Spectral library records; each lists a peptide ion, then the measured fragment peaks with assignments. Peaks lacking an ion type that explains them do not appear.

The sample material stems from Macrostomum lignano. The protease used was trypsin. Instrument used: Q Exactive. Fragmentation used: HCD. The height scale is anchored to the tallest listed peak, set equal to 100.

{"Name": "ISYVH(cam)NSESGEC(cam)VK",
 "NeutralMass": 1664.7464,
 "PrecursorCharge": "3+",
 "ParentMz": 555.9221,
 "mz": [102.055, 110.072, 129.102, 130.086, 133.043, 136.076, 147.113, 173.128, 201.123, 246.181, 406.212, 457.219, 544.250, 592.276, 593.744, 602.256, 651.790, 679.307, 733.320, 768.328, 776.837, 895.381, 1009.423, 1203.507],
 "intensity": [17, 21, 70, 39, 42, 80, 59, 100, 41, 23, 19, 10, 15, 12, 11, 56, 19, 19, 11, 9, 35, 19, 29, 12],
 "assignment": ["imm E", "imm H", "y1-H2O+", "y1-NH3+", "imm C(cam)", "imm Y", "y1+", "a2+", "b2+", "y2+", "y3+", "int YVH(cam)", "int SYVH(cam)", "y5+", "y10-NH3++", "y10++", "y11++", "y6+", "y12++", "y13-NH3++", "y13++", "y8+", "y9+", "y10+"]}
P(correct): 0.90